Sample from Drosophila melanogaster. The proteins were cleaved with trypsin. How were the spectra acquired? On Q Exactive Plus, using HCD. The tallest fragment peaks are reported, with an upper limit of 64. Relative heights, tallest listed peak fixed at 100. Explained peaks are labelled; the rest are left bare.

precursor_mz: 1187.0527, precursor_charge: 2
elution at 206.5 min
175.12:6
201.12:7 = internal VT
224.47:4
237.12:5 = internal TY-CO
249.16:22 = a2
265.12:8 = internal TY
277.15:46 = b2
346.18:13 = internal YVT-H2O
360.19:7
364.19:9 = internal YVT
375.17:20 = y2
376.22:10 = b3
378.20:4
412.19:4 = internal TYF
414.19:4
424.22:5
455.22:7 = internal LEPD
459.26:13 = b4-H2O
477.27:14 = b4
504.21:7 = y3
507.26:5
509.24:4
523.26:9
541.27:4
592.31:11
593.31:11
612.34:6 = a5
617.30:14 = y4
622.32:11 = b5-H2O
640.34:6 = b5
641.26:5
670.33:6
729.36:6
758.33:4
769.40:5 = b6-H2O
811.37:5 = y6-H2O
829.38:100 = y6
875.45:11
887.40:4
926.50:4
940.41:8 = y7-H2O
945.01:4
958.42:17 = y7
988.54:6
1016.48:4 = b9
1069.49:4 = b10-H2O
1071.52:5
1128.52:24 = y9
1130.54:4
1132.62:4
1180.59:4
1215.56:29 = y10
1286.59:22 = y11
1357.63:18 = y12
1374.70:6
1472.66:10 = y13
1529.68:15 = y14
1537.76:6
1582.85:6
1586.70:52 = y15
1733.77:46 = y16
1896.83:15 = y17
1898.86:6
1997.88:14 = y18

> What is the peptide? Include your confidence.
LYVTYFGGDAASGLEPDLEC(nem)K
Confidence in the match: very high
Not ruled out: n/a

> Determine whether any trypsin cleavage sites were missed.
No missed sites.

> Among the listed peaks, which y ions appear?
y2, y3, y4, y6, y7, y9, y10, y11, y12, y13, y14, y15, y16, y17 and y18.

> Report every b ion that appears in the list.
b2, b3, b4, b5 and b9.

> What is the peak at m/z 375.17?
m/z 375.17 is due to y2, that is, the last 2 residues (CK), charge 1+.